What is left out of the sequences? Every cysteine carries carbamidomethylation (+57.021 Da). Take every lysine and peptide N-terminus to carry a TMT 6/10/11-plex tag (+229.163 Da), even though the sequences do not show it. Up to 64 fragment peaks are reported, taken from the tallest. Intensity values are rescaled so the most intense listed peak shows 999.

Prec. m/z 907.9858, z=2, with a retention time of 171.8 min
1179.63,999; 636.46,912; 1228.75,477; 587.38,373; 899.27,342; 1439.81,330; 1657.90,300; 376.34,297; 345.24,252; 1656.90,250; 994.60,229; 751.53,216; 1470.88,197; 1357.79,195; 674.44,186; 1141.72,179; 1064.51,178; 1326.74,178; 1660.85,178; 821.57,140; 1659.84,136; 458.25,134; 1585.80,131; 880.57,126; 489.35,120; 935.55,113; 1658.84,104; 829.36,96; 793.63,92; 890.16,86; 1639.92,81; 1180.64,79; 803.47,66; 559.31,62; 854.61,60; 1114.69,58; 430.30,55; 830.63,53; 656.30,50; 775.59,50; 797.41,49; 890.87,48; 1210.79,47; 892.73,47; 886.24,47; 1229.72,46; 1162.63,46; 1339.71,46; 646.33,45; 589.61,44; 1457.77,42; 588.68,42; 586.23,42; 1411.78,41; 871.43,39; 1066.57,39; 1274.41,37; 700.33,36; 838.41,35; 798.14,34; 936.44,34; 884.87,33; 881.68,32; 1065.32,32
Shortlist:
- DLESFNEDFLK (confidence 99%)
Molecular formula: C77[13C]8H129N15[15N]2O26 | Precursor error: +3.7 ppm | Bond coverage: 10 of 10 | Protein match: N-alpha-acetyltransferase 16, NatA auxiliary subunit (NAA16, Q6N069) | Taxon: Homo sapiens | Observed mass: 1813.957 Da
Assigned peaks: 345.24 b1 | 376.34 y1 | 430.30 a2 | 458.25 b2 | 489.35 y2 | 559.31 a3 | 587.38 b3 | 636.46 y3 | 646.33 a4 | 656.30 b4-H2O | 674.44 b4 | 751.53 y4 | 803.47 b5-H2O | 821.57 b5 | 880.57 y5 | 881.68 y5 isotope | 899.27 precursor-H2O²⁺ | 935.55 b6 | 936.44 b6 isotope | 994.60 y6 | 1064.51 b7 | 1065.32 b7 isotope | 1141.72 y7 | 1162.63 b8-NH3 | 1179.63 b8 | 1180.64 b8 isotope | 1210.79 y8-H2O | 1228.75 y8 | 1229.72 y8 isotope | 1326.74 b9 | 1339.71 y9-H2O | 1357.79 y9 | 1411.78 a10 | 1439.81 b10 | 1470.88 y10

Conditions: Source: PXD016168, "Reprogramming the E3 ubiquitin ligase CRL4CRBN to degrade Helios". Sample: Homo sapiens. Recorded for this sample: run type: fraction series; strain: Jurkat; material: cells; health: T-cell acute lymphoblastic leukemia cell line; time: 4 hours; tmt channels: vehicle (DMSO) x3, ALV1 1 µM, ALV2 1 µM; fraction: 19. Cleavage enzyme: trypsin. The instrument was Orbitrap Fusion Lumos, and the fragmentation method was CID. The fragment scans are low resolution (about ±0.5 m/z).